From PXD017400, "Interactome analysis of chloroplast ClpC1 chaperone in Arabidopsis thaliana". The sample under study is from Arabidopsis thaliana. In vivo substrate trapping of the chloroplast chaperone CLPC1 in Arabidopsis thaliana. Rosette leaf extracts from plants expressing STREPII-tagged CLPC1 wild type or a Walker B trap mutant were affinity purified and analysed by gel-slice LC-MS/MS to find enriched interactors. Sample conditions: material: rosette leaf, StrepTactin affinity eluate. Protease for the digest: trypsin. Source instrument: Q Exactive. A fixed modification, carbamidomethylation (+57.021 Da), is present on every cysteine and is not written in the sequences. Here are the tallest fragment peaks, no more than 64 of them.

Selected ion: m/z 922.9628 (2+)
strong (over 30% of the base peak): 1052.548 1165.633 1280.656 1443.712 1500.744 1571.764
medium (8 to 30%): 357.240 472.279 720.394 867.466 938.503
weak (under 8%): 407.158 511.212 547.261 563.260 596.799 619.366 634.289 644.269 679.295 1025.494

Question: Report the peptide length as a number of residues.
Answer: Residues: 17.

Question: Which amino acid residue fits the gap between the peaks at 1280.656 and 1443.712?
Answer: Measured gap 163.056 versus residue mass 163.063: a match to tyrosine (Y).

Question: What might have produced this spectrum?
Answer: ATTAGYDLNAFTFDPIK
Certainty: almost certain
Runners-up: nothing close

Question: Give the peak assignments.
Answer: [(472.279, "y4"), (720.394, "y6"), (867.466, "y7"), (938.503, "y8"), (1052.548, "y9"), (1165.633, "y10"), (1280.656, "y11"), (1443.712, "y12"), (1500.744, "y13"), (1571.764, "y14"), (547.261, "b6-H2O"), (407.158, "AGYD internal")]

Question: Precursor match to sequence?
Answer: The error is +6.4 ppm, given a calculated m/z of 922.9569.

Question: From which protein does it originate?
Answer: Thiamine thiazole synthase, chloroplastic (THI1, Q38814), residues 46 to 62.

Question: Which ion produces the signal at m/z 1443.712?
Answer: At m/z 1443.712: y12, corresponding to the last 12 residues (YDLNAFTFDPIK), charge 1+.